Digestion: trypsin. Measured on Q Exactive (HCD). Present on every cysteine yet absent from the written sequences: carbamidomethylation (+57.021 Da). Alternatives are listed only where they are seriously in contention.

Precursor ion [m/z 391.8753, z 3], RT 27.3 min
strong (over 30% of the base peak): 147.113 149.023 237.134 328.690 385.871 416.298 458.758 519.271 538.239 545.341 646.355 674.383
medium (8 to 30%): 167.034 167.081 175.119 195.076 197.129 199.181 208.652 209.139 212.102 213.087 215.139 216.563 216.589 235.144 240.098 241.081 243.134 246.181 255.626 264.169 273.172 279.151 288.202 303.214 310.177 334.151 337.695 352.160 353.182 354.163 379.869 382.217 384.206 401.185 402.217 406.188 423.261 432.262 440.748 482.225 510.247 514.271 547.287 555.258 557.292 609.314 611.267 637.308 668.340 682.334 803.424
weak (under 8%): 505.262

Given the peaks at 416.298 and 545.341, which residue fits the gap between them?
Spacing 129.043 -> glutamate (E), residue mass 129.043.

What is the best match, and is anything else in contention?
QELEEEIRK
Est. probability: 0.99

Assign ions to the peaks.
m/z 147.113: y1
m/z 208.652: y3++
m/z 215.139: EL-CO internal
m/z 240.098: b2-H2O
m/z 241.081: b2-NH3
m/z 243.134: EL internal
m/z 264.169: y4-H2O++
m/z 273.172: y4++
m/z 303.214: y2
m/z 328.690: y5-H2O++
m/z 337.695: y5++
m/z 353.182: b3-H2O
m/z 354.163: b3-NH3
m/z 385.871: p-H2O+++
m/z 402.217: y6++
m/z 416.298: y3
m/z 458.758: y7++
m/z 482.225: b4-H2O
m/z 514.271: y8-H2O++
m/z 545.341: y4
m/z 611.267: b5-H2O
m/z 674.383: y5
m/z 803.424: y6